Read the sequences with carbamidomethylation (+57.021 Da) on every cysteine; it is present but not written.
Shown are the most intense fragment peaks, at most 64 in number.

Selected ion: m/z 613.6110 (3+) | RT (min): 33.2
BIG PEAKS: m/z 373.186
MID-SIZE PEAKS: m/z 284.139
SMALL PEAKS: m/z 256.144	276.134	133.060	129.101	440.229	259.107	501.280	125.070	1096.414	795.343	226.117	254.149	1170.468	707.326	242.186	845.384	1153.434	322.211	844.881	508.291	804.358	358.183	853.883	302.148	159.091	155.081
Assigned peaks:
y1 +N: 133.060
b3 +NSR: 358.183
b5 +YW: 707.326
b8 +CND: 1096.414
b9 +G: 1153.434
b14²⁺: 804.358
b15²⁺ +V: 853.883
b14-H2O²⁺: 795.343
b15-H2O²⁺: 844.881
b15-NH3²⁺: 845.384
imm W: 159.091
Proposed peptide: NSRYWCNDGKTPGAVN 90%
Elemental formula: C77H115N25O26S
Share of listed intensity explained: 10%
Backbone bonds with an ion: 6 of 15
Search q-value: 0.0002
Protein's organism: Homo sapiens
Observed mass: 1837.811 Da
Stretches of unproven order: N1-R3, Y4-W5, C6-D8, K10-A14

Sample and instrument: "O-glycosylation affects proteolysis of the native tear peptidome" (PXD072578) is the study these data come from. Organism(s): Homo sapiens. The sample: material: tear fluid; extract: endogenous peptides (10 kDa filtrate). Measurement was carried out with no protease digestion. Peptides were fragmented with HCD and the spectra were recorded on Orbitrap Eclipse.